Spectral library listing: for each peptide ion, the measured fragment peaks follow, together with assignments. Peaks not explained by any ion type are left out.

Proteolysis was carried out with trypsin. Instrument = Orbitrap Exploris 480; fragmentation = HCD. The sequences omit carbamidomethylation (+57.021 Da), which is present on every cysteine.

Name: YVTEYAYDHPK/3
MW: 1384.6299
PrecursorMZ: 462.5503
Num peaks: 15
110.071 16 imm. H
129.102 28 y1-H2O+
130.086 5 y1-NH3+
136.075 100 imm. Y
147.112 14 y1+
226.155 8 y2-H2O+
235.143 25 a2+
244.165 45 y2+
263.138 6 b2+
381.224 5 y3+
416.154 5 internal YDH
496.251 4 y4+
659.306 7 y5+
730.349 7 y6+
893.409 9 y7+
Confidence: near certain